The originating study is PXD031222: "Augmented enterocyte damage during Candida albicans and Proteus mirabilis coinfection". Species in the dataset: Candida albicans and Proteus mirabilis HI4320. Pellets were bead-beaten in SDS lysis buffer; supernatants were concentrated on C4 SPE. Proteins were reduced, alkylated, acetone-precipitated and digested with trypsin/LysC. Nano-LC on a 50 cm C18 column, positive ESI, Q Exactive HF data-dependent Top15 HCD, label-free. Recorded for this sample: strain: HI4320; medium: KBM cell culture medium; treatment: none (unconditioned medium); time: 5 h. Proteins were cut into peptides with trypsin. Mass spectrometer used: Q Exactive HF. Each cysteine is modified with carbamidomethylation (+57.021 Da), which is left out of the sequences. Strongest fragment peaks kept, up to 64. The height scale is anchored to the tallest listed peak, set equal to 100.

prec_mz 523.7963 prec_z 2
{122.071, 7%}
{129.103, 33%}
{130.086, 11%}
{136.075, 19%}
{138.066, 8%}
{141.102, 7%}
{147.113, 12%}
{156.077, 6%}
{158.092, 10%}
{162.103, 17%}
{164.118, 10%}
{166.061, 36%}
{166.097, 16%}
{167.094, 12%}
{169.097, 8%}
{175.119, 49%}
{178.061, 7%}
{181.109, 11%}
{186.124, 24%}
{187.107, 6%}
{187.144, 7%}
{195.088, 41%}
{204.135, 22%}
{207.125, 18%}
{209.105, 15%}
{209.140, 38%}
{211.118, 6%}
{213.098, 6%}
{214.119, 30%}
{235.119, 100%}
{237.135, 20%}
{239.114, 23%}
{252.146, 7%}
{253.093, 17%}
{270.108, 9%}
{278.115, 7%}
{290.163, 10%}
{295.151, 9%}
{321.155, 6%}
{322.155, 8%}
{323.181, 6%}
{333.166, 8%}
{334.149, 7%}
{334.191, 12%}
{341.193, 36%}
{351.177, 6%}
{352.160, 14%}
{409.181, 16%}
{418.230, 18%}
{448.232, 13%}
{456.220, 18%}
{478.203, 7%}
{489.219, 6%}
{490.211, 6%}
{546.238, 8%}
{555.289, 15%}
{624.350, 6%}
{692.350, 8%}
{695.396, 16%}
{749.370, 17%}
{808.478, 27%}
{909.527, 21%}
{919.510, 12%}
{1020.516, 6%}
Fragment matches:
ion	m/z
y1+	175.119
y6+	695.396
y7+	808.478
y8+	909.527
b2+	239.114
y1-NH3+	158.092
y2-NH3+	295.151
b3-H2O+	334.191
a2+	211.118
Ranking:
- HTLAQALHR | 99%
Mods: none
Chemical formula: C45H75N17O12
Precursor mass error: -0.1 ppm
Intensity explained: 17%
Bonds covered: 4 of 8
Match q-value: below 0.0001
Observed mass: 1045.578 Da